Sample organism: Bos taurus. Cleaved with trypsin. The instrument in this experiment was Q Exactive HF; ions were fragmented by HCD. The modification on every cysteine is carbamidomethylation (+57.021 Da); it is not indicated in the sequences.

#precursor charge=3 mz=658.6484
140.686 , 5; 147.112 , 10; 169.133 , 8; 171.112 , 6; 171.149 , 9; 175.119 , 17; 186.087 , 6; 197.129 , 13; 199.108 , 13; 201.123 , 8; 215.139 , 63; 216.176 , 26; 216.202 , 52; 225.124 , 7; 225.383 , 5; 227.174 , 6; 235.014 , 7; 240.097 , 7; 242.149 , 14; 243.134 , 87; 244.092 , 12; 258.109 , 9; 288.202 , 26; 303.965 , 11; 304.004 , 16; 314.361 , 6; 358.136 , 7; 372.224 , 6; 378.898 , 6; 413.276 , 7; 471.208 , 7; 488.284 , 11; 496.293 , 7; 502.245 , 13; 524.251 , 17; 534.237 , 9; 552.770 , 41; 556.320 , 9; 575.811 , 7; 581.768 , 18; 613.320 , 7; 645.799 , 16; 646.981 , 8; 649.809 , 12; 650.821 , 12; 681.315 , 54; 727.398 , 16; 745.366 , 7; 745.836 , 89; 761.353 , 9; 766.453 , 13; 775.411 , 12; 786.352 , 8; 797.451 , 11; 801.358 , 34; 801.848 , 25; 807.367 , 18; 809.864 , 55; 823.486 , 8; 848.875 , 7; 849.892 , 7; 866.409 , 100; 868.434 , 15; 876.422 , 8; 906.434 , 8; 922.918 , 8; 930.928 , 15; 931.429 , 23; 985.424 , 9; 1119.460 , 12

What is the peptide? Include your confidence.
1. LELQEAQDQCRDAELR | 0.99

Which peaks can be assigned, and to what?
- y14++, 866.409
- y12++, 745.836
- b2, 243.134
- a2, 215.139
- y13++, 809.864
- y11++, 681.315
- y13-NH3++, 801.358
- y2, 288.202
- y15++ isotope, 931.429
- y9++, 581.768
- y8++, 524.251
- y1, 175.119
- y10++, 645.799
- y15++, 930.928
- LQ internal, 242.149
- QD internal, 244.092
- y4, 488.284
- QE internal, 258.109
- b5, 613.320
- b2-H2O, 225.124
- QE-H2O internal, 240.097

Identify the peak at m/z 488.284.
The m/z 488.284 peak is y4, meaning the last 4 residues (AELR), charge 1+.

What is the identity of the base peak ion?
The peak at m/z 866.409 belongs to y14++, i.e. the last 14 residues (LQEAQDQCRDAELR), charge 2+.